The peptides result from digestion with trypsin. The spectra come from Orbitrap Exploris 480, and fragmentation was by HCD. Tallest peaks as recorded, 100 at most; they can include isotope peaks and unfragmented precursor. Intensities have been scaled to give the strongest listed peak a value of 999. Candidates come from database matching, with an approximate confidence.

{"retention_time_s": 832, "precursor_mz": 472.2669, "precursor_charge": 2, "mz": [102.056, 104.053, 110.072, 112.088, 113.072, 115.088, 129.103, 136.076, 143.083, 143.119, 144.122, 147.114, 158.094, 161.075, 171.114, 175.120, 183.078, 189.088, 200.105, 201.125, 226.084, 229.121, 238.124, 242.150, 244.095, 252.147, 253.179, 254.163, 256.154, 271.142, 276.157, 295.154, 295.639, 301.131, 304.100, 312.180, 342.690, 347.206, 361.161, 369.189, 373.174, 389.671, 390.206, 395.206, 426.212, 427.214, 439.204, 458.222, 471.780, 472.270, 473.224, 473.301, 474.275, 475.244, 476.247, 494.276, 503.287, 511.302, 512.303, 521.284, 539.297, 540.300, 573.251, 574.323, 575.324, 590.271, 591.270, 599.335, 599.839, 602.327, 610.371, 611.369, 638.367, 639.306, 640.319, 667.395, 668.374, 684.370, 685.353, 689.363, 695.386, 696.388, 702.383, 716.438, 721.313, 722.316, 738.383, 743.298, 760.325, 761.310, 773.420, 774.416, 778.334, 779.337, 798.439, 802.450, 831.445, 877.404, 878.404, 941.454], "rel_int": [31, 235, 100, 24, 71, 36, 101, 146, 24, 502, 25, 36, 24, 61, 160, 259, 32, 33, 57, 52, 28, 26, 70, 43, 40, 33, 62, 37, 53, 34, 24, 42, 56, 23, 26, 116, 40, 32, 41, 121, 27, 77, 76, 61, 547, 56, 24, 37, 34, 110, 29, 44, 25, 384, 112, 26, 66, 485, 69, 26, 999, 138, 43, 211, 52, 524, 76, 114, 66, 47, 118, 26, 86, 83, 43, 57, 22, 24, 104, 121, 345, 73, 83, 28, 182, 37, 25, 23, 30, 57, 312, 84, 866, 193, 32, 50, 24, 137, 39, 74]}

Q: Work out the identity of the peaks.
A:
- a2, 143.12
- y7, 773.42
- y5, 574.32
- b2, 171.11
- precursor(2+), 472.27
- y6-17, 685.35
- y1-18, 129.10
- y6, 702.38
- y4, 503.29
- y5+i, 575.32
- b3, 242.15
- y6-18(2+), 342.69
- y1, 147.11
- y4(2+), 252.15
- imm(E), 102.06
- y3-17, 373.17
- a2+i, 144.12
- y2, 276.16
- y6-18, 684.37
- b7, 668.37

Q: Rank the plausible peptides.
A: GIAQALNEK
Reliability: 99%
Likely also present: RPDGIVGMDYHR/3 at m/z 472.57, with y1 175.12, b2 254.16, y2 312.18, b3 369.19, b4 426.21, y3 475.24, b5 539.30, y4 590.27, b6 638.37, b7 695.39, y5 721.31, y6 778.33, y7 877.40, b9 941.45